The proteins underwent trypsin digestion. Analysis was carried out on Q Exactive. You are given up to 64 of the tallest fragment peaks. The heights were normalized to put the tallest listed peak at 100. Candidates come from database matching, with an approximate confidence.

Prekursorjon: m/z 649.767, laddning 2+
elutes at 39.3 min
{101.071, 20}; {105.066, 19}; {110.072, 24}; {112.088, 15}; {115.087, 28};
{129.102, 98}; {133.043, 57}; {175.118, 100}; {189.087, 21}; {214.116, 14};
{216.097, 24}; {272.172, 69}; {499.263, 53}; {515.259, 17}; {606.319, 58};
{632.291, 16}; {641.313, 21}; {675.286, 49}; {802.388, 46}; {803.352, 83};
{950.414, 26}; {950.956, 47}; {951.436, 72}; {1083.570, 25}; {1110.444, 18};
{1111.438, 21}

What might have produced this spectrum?
TSC[Carbamidomethyl]FQC[Carbamidomethyl]NEPR (very strong, 99%)

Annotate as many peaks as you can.
y1 +R = 175.118, y2 +P = 272.172, y4 +NE = 515.259, y5 +C[Carbamidomethyl] = 675.286, y6 +Q = 803.352, y7 +F = 950.414, y8 +C[Carbamidomethyl] = 1110.444, b2 +TS = 189.087, immonium Q = 101.071, immonium R-NH3 = 112.088, immonium C(cam) = 133.043